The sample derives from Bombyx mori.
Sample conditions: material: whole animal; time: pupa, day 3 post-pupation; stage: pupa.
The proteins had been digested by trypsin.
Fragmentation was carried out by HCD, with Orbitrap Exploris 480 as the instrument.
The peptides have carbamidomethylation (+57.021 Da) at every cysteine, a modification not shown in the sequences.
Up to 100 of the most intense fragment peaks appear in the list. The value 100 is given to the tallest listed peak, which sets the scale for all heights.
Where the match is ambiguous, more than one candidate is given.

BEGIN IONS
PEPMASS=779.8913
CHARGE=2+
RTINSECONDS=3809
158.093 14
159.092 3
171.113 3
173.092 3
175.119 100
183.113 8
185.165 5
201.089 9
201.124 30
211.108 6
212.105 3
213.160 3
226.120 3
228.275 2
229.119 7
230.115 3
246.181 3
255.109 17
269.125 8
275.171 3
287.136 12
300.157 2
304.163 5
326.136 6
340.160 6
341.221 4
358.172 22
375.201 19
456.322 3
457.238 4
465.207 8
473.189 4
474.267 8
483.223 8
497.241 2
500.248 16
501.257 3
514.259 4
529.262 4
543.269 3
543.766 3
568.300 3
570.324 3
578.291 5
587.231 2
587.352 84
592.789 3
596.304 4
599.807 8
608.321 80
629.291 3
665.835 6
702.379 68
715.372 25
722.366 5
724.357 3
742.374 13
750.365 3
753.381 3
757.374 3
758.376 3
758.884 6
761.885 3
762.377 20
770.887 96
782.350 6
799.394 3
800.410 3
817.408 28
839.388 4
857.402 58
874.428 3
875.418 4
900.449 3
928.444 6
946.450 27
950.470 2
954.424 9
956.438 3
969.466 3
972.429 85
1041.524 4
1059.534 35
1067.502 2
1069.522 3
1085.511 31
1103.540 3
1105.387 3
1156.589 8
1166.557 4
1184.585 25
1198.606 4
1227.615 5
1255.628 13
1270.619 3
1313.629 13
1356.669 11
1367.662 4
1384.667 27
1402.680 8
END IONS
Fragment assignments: 158.093 -> y1-NH3, 171.113 -> int. VA, 173.092 -> int. AE-CO, 175.119 -> y1, 185.165 -> int. LV-CO, 201.089 -> int. AE, 201.124 -> a2, 211.108 -> b2-H2O, 213.160 -> int. LV, 229.119 -> b2, 287.136 -> y2-NH3, 300.157 -> int. VAE, 304.163 -> y2, 326.136 -> b3-H2O, 358.172 -> y3-NH3, 375.201 -> y3, 457.238 -> y4-NH3, 473.189 -> int. LEDD, 474.267 -> y4, 483.223 -> b4-NH3, 500.248 -> b4, 514.259 -> int. DRLE, 570.324 -> y5-NH3, 587.352 -> y5, 592.789 -> b10 2+, 596.304 -> b5-NH3, 599.807 -> y10-NH3 2+, 608.321 -> y10 2+, 665.835 -> y11 2+, 702.379 -> y6, 715.372 -> y12 2+, 724.357 -> b6-H2O, 742.374 -> b6, 770.887 -> prec-H2O 2+, 799.394 -> y7-H2O, 817.408 -> y7, 839.388 -> b7-H2O, 857.402 -> b7, 928.444 -> y8-H2O, 946.450 -> y8, 954.424 -> b8-H2O, 972.429 -> b8, 1041.524 -> y9-H2O, 1059.534 -> y9, 1067.502 -> b9-H2O, 1085.511 -> b9, 1156.589 -> a10, 1184.585 -> b10, 1198.606 -> y10-NH3, 1255.628 -> b11, 1313.629 -> y11-NH3, 1356.669 -> a12, 1384.667 -> b12
Putative IDs:
1. EVDRLEDDLVAER: 0.99
Elemental formula: C64H107N19O26
Calculated mass: 1557.7635 Da
Error: +2.9 ppm
Bonds covered: 12 of 12
From protein: Isoform 2 of Tropomyosin-2 (Q1HPQ0-2)
Taxon: Bombyx mori
Precursor neutral mass: 1557.768 Da
Order not fixed by the main ion series: none